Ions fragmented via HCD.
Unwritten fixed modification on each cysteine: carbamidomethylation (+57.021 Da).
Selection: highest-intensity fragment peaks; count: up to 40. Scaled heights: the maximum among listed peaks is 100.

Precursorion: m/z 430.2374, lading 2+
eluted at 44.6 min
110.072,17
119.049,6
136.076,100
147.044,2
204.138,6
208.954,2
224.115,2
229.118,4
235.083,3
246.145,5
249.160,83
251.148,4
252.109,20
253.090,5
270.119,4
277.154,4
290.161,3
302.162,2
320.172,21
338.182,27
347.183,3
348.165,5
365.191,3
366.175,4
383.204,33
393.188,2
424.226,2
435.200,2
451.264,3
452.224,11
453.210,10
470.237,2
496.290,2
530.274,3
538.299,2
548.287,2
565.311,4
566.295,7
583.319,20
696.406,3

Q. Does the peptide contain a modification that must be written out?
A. Modifications to report: none.

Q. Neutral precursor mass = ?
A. Neutral mass = 2 × (m/z − 1.00728) = 858.460 Da.

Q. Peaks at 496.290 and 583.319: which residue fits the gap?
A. Gap 87.029: serine (S), residue mass 87.032.

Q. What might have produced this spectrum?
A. {"YISIHNL": "almost certain"}

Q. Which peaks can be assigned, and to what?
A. imm Y at 136.076 | a2 at 249.160 | y3 at 383.204 | int(SIH) at 338.182 | int(SIH-H2O) at 320.172 | y5 at 583.319 | int(HN) at 252.109 | imm H at 110.072 | int(SIHN) at 452.224 | y5-NH3 at 566.295 | y2 at 246.145 | y3-NH3 at 366.175 | int(IH) at 251.148 | b2 at 277.154 | y5-H2O at 565.311 | y2-NH3 at 229.118 | y3-H2O at 365.191 | y6 at 696.406 | int(ISIH) at 451.264 | y4 at 496.290 | int(HN-CO) at 224.115

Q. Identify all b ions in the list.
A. b2.

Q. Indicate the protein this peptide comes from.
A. Cathepsin K (CTSK, P43235), residues 56 to 62.

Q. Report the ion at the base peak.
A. Peak at m/z 136.076, assigned imm Y: the immonium ion of tyrosine.